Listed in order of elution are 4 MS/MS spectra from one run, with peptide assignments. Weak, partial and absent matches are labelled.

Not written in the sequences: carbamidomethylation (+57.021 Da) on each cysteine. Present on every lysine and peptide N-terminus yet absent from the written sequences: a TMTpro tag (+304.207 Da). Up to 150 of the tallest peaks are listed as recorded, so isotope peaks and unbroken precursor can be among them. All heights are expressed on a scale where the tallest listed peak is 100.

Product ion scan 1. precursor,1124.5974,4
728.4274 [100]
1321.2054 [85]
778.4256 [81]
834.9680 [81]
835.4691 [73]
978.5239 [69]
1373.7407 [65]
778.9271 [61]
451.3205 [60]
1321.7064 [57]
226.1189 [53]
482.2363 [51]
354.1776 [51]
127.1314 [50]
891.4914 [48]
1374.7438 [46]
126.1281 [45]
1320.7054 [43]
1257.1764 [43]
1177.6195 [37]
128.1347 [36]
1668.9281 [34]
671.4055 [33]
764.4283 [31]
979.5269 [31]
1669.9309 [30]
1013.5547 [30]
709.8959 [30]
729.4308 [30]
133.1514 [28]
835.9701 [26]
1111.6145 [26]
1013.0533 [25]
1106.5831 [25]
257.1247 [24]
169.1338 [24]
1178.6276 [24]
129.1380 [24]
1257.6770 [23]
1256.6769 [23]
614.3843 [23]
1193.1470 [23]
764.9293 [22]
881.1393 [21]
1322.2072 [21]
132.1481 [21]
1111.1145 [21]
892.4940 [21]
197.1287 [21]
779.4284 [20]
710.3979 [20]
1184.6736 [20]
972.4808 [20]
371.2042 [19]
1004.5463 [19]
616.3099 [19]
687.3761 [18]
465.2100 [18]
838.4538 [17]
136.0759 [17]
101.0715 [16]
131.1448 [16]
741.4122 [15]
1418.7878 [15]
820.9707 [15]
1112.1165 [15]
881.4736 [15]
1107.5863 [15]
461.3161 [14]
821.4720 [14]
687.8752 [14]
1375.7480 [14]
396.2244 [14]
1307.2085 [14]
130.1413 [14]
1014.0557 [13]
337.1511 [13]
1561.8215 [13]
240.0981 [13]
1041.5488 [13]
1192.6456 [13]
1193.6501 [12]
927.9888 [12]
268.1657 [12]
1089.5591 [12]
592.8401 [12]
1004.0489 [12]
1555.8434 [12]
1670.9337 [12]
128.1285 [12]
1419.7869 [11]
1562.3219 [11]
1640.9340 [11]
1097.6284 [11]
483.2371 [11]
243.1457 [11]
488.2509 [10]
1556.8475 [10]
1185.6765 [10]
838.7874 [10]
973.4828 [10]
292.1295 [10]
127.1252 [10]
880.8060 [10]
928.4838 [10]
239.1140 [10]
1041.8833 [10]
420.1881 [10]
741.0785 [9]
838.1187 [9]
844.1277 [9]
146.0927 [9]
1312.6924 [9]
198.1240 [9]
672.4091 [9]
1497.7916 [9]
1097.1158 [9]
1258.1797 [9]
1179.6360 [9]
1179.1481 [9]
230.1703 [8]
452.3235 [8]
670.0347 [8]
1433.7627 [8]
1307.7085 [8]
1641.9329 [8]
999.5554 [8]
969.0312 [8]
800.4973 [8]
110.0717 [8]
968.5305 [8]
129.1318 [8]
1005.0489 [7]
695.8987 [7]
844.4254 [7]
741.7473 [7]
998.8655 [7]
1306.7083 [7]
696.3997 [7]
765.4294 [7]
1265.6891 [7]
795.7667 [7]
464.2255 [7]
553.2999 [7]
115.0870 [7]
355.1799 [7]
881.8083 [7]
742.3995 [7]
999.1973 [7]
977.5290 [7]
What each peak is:
mz,ion
451.3205,y1 +K
614.3843,y2 +Y
671.4055,y3 +G
728.4274,y4 +G
891.4914,y5 +Y
978.5239,y6 +S
1106.5831,y7 +Q
1177.6195,y8 +A
1373.7407,y10 +PV
687.3761,y10^2
927.9888,y14^2
461.3161,b1 +R
800.4973,b4 +PLE
1184.6736,b7 +QQQ
592.8401,b7^2
1418.7878,b9 +PH
709.8959,b9^2
1555.8434,b10 +H
778.4256,b10^2
1668.9281,b11 +I
834.9680,b11^2
977.5290,b14^2 +PTS
1013.0533,b15^2 +A
1111.1145,b17^2 +PV
741.0785,b17^3
1192.6456,b18^2 +Y
1256.6769,b19^2 +Q
838.1187,b19^3
1320.7054,b20^2 +Q
880.8060,b20^3
1089.5591,y7-NH3
742.3995,y11-H2O^2
968.5305,b14-H2O^2
1004.0489,b15-H2O^2
1004.5463,b15-NH3^2
1640.9340,a11
169.1338,internal PV-CO
197.1287,internal PV
198.1240,internal QP-CO
226.1189,internal QP
257.1247,internal QQ
268.1657,internal APV
292.1295,internal YQ
354.1776,internal QQP
396.2244,internal QPVA
420.1881,internal YQQ
482.2363,internal QQQP
488.2509,internal PVYQ
553.2999,internal PTSAPV
616.3099,internal PVYQQ
101.0715,Q immonium
110.0717,H immonium
136.0759,Y immonium
126.1281,reporter ion
127.1252,reporter ion
127.1314,reporter ion
128.1285,reporter ion
128.1347,reporter ion
129.1318,reporter ion
129.1380,reporter ion
130.1413,reporter ion
131.1448,reporter ion
132.1481,reporter ion
133.1514,reporter ion
355.1799,internal QQP+i
452.3235,y1+i
483.2371,internal QQQP+i
672.4091,y3+i
687.8752,y10^2+i
710.3979,b9^2+i
729.4308,y4+i
741.4122,b17^3+i
741.7473,b17^3+2i
778.9271,b10^2+i
779.4284,b10^2+2i
835.4691,b11^2+i
835.9701,b11^2+2i
838.4538,b19^3+i
838.7874,b19^3+2i
881.1393,b20^3+i
881.4736,b20^3+2i
881.8083,b20^3+3i
892.4940,y5+i
928.4838,y14^2+i
969.0312,b14-H2O^2+i
979.5269,y6+i
1005.0489,b15-NH3^2+i
1013.5547,b15^2+i
1014.0557,b15^2+2i
1107.5863,y7+i
1111.6145,b17^2+i
1112.1165,b17^2+2i
1178.6276,y8+i
1179.6360,y8+2i
1185.6765,b7+i
1193.1470,b18^2+i
1193.6501,b18^2+2i
1257.1764,b19^2+i
1257.6770,b19^2+2i
1258.1797,b19^2+3i
1321.2054,b20^2+i
1321.7064,b20^2+2i
1322.2072,b20^2+3i
1374.7438,y10+i
1375.7480,y10+2i
1419.7869,b9+i
1556.8475,b10+i
1641.9329,a11+i
1669.9309,b11+i
1670.9337,b11+2i
Putative peptide: RPLEQQQPHHIPTSAPVYQQPQQQPVAQSYGGYK with an M+1 precursor (0.55); or RPLEQQQPHHIPTSAPVYQQ(+0.98)PQQQPVAQSYGGYK (0.25); or RPLEQQQPHHIPTSAPVYQQPQ(+0.98)QQPVAQSYGGYK (0.10); or RPLEQQQPHHIPTSAPVYQ(+0.98)QPQQQPVAQSYGGYK (0.05)
Deamidation and a 13C precursor both add about 1 Da.

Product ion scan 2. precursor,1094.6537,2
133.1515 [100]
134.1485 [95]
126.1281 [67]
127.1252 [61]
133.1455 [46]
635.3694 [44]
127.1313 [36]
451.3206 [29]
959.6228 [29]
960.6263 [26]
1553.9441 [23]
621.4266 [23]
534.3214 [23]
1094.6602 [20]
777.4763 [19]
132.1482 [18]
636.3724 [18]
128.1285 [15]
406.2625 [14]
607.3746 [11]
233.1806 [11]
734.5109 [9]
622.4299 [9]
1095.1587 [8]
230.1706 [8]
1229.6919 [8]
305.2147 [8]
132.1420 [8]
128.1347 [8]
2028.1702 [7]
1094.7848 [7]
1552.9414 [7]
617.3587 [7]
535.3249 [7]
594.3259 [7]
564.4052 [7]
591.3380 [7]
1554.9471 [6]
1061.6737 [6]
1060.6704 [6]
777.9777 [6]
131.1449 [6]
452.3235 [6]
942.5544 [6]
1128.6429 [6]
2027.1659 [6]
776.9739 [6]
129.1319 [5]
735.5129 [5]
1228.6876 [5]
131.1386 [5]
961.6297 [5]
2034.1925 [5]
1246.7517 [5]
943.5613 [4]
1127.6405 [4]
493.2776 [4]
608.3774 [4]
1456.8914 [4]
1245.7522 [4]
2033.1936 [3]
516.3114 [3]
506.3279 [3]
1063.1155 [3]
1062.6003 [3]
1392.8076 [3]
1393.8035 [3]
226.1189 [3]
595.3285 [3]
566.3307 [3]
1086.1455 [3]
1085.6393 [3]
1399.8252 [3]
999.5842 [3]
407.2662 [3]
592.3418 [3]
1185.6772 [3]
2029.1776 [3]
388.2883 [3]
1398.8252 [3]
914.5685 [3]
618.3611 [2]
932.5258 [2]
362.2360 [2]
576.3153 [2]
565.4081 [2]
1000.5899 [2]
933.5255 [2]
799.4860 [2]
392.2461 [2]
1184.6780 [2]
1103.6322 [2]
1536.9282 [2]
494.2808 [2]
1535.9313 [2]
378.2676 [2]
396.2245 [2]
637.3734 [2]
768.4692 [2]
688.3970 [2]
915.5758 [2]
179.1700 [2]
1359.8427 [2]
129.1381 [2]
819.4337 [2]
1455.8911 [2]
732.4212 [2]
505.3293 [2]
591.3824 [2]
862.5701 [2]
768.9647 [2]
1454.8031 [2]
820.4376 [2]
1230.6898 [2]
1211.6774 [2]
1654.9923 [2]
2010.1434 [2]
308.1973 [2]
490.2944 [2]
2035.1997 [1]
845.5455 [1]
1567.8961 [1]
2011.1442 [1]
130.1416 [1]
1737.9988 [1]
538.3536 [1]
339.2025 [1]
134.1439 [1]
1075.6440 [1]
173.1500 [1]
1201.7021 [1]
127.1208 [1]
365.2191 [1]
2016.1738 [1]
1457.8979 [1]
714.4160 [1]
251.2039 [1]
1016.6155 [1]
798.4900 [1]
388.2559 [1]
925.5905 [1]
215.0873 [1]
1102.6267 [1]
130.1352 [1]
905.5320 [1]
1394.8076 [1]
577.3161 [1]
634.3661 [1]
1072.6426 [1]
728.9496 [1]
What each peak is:
mz,ion
451.3206,y1 +K
564.4052,y2 +L
621.4266,y3 +G
734.5109,y4 +L
862.5701,y5 +Q
959.6228,y6 +P
1060.6704,y7 +T
1245.7522,y9 +GQ
1455.8911,y11 +PL
1552.9414,y12 +P
776.9739,y12^2
406.2625,b1 +T
534.3214,b2 +Q
635.3694,b3 +T
732.4212,b4 +P
942.5544,b6 +PL
999.5842,b7 +G
1127.6405,b8 +Q
1228.6876,b9 +T
845.5455,y5-NH3
516.3114,b2-H2O
617.3587,b3-H2O
714.4160,b4-H2O
378.2676,a1
506.3279,a2
607.3746,a3
914.5685,a6
1085.6393,precursor-NH3^2
226.1189,internal PQ
308.1973,internal PPL
339.2025,internal PQL
365.2191,internal PPLG
396.2245,internal PLGQ
493.2776,internal PPLGQ
594.3259,internal PPLGQT
305.2147,intact tag
126.1281,reporter ion
127.1208,reporter ion
127.1252,reporter ion
127.1313,reporter ion
128.1285,reporter ion
128.1347,reporter ion
129.1319,reporter ion
129.1381,reporter ion
130.1352,reporter ion
130.1416,reporter ion
131.1386,reporter ion
131.1449,reporter ion
132.1420,reporter ion
132.1482,reporter ion
133.1455,reporter ion
133.1515,reporter ion
134.1439,reporter ion
134.1485,reporter ion
407.2662,b1+i
452.3235,y1+i
494.2808,internal PPLGQ+i
535.3249,b2+i
565.4081,y2+i
595.3285,internal PPLGQT+i
608.3774,a3+i
618.3611,b3-H2O+i
622.4299,y3+i
636.3724,b3+i
637.3734,b3+2i
735.5129,y4+i
777.4763,y12^2+i
777.9777,y12^2+2i
915.5758,a6+i
943.5613,b6+i
960.6263,y6+i
961.6297,y6+2i
1000.5899,b7+i
1061.6737,y7+i
1086.1455,precursor-NH3^2+i
1128.6429,b8+i
1229.6919,b9+i
1230.6898,b9+2i
1246.7517,y9+i
1456.8914,y11+i
1457.8979,y11+2i
1553.9441,y12+i
1554.9471,y12+2i
Putative peptide: TQTPPLGQTPQLGLK with an M+1 precursor (0.70); or TQTPPLGQ(+0.98)TPQLGLK (0.20)
Deamidation and a 13C precursor both add about 1 Da.

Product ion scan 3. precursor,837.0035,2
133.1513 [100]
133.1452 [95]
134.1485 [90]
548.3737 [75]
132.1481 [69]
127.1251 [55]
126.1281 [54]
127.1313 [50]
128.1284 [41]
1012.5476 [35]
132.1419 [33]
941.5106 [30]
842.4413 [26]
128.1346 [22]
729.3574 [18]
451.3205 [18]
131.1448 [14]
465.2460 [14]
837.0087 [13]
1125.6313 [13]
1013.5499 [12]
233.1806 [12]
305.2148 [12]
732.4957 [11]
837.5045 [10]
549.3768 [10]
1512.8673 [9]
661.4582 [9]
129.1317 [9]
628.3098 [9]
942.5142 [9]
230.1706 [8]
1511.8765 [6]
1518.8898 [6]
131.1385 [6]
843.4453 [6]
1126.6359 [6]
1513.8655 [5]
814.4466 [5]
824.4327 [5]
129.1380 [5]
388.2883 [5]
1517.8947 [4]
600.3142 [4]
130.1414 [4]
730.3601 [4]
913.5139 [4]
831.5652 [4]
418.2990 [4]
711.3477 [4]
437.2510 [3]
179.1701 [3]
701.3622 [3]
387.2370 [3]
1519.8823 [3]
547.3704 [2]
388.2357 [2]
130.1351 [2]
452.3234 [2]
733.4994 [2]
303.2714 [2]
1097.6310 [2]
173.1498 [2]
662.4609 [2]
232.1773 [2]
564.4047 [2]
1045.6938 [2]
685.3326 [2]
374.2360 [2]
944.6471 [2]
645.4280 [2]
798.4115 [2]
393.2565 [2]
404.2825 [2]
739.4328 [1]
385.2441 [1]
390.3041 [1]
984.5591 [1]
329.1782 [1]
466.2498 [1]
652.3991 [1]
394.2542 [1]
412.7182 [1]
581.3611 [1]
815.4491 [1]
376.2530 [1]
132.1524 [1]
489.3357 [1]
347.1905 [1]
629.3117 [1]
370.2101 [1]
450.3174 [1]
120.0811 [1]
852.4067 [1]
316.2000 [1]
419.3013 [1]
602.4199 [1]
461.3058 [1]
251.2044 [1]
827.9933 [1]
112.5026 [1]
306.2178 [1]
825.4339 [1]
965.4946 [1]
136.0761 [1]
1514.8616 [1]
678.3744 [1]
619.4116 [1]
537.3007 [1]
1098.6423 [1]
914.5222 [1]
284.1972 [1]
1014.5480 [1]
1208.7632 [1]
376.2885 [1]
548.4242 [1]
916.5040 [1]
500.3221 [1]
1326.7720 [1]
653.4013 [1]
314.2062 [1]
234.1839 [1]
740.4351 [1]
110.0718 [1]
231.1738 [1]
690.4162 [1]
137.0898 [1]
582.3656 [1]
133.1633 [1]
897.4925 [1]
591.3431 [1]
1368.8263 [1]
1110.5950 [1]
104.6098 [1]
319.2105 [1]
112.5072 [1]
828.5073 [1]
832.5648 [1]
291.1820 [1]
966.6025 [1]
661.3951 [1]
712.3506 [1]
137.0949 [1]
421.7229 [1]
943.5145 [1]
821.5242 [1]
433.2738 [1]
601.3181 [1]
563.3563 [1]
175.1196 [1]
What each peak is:
mz,ion
451.3205,y1 +K
548.3737,y2 +P
661.4582,y3 +L
732.4957,y4 +A
831.5652,y5 +V
944.6471,y6 +L
1045.6938,y7 +T
1208.7632,y8 +Y
465.2460,b1 +C
628.3098,b2 +Y
729.3574,b3 +T
842.4413,b4 +L
941.5106,b5 +V
1012.5476,b6 +A
1125.6313,b7 +L
711.3477,b3-H2O
824.4327,b4-H2O
437.2510,a1
600.3142,a2
701.3622,a3
814.4466,a4
913.5139,a5
984.5591,a6
1097.6310,a7
827.9933,precursor-H2O^2
837.0087,precursor^2
284.1972,internal LVA
314.2062,internal TLV
385.2441,internal TLVA
136.0761,Y immonium
305.2148,intact tag
126.1281,reporter ion
127.1251,reporter ion
127.1313,reporter ion
128.1284,reporter ion
128.1346,reporter ion
129.1317,reporter ion
129.1380,reporter ion
130.1351,reporter ion
130.1414,reporter ion
131.1385,reporter ion
131.1448,reporter ion
132.1419,reporter ion
132.1481,reporter ion
132.1524,reporter ion
133.1452,reporter ion
133.1513,reporter ion
134.1485,reporter ion
306.2178,intact tag+i
452.3234,y1+i
466.2498,b1+i
549.3768,y2+i
601.3181,a2+i
629.3117,b2+i
662.4609,y3+i
712.3506,b3-H2O+i
730.3601,b3+i
733.4994,y4+i
815.4491,a4+i
825.4339,b4-H2O+i
832.5648,y5+i
837.5045,precursor^2+i
843.4453,b4+i
914.5222,a5+i
942.5142,b5+i
943.5145,b5+2i
1013.5499,b6+i
1014.5480,b6+2i
1098.6423,a7+i
1126.6359,b7+i
Putative peptide: CYTLVALPK (0.99)
Precursor mass error: +2.7 ppm | Intensity explained: 88% | Backbone bonds with an ion: 8 of 8 | Residues the ladder does not order: none

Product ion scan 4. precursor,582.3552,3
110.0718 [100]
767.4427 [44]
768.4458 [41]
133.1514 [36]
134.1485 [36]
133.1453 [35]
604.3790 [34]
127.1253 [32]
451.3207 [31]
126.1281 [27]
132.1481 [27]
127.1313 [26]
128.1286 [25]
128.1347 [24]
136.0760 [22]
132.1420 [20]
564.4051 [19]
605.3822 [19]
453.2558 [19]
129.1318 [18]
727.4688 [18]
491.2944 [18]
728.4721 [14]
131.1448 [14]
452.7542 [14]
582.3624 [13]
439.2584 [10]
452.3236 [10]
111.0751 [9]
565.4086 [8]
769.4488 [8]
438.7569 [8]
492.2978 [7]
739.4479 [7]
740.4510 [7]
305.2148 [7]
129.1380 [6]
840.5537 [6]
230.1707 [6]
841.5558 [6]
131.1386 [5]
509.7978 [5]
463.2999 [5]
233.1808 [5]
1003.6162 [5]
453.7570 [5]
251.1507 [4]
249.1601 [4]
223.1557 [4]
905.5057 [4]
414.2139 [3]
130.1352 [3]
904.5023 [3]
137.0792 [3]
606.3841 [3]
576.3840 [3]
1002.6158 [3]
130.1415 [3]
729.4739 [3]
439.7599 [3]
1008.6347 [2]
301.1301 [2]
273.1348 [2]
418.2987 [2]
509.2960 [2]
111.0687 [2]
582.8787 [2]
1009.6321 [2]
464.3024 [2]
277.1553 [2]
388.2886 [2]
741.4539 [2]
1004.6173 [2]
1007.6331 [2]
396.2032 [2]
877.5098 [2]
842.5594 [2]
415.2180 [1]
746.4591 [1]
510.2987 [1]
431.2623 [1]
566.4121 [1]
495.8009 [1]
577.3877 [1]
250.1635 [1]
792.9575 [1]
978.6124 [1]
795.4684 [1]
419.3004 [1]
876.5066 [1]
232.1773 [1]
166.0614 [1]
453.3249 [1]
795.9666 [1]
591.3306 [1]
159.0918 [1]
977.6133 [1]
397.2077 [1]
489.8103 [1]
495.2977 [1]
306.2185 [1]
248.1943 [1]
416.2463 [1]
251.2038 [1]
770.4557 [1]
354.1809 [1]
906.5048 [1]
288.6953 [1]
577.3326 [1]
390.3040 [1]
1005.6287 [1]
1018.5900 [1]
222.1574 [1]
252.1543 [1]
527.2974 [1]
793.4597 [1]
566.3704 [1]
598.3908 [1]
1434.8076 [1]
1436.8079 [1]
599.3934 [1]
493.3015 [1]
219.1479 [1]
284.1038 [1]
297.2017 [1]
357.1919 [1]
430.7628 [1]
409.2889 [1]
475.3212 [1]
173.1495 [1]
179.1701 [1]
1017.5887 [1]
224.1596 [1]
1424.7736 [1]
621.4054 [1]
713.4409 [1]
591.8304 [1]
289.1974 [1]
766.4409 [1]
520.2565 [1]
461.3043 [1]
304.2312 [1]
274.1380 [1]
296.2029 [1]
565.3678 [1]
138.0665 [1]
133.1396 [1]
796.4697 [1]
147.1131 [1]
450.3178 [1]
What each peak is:
mz,ion
451.3207,y1 +K
564.4051,y2 +I
727.4688,y3 +Y
840.5537,y4 +L
977.6133,y5 +H
491.2944,b1 +W
604.3790,b2 +L
767.4427,b3 +Y
904.5023,b4 +H
452.7542,b4^2
1017.5887,b5 +L
509.2960,b5^2
463.2999,a1
576.3840,a2
739.4479,a3
876.5066,a4
223.1557,internal HL-CO
249.1601,internal LY-CO
251.1507,internal HL
273.1348,internal YH-CO
277.1553,internal LY
301.1301,internal YH
414.2139,internal LYH
527.2974,internal LYHL
110.0718,H immonium
136.0760,Y immonium
159.0918,W immonium
305.2148,intact tag
126.1281,reporter ion
127.1253,reporter ion
127.1313,reporter ion
128.1286,reporter ion
128.1347,reporter ion
129.1318,reporter ion
129.1380,reporter ion
130.1352,reporter ion
130.1415,reporter ion
131.1386,reporter ion
131.1448,reporter ion
132.1420,reporter ion
132.1481,reporter ion
133.1396,reporter ion
133.1453,reporter ion
133.1514,reporter ion
134.1485,reporter ion
111.0751,H immonium+i
137.0792,Y immonium+i
224.1596,internal HL-CO+i
250.1635,internal LY-CO+i
252.1543,internal HL+i
274.1380,internal YH-CO+i
306.2185,intact tag+i
415.2180,internal LYH+i
452.3236,y1+i
453.2558,b4^2+i
453.3249,y1+2i
453.7570,b4^2+2i
464.3024,a1+i
492.2978,b1+i
493.3015,b1+2i
509.7978,b5^2+i
510.2987,b5^2+2i
565.4086,y2+i
566.4121,y2+2i
577.3877,a2+i
605.3822,b2+i
606.3841,b2+2i
728.4721,y3+i
729.4739,y3+2i
740.4510,a3+i
741.4539,a3+2i
768.4458,b3+i
769.4488,b3+2i
770.4557,b3+3i
841.5558,y4+i
842.5594,y4+2i
877.5098,a4+i
905.5057,b4+i
906.5048,b4+2i
978.6124,y5+i
1018.5900,b5+i
Putative peptide: WLYHLYIK with an M+1 precursor (0.99)
Intensity explained: 89% | Backbone bonds with an ion: 7 of 7 | Residues the ladder does not order: none

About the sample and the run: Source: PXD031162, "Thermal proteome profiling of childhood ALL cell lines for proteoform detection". The sample derives from Homo sapiens. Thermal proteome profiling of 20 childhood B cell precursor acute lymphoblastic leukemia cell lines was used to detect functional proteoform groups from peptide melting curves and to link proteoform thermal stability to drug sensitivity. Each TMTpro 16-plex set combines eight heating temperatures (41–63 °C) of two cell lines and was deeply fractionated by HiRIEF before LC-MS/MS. Sample conditions: material: cells; health: childhood B cell precursor acute lymphoblastic leukemia; extract: soluble protein after heat treatment; fraction: 56. Proteins were proteolysed with trypsin. Acquisition: HCD on Q Exactive HF.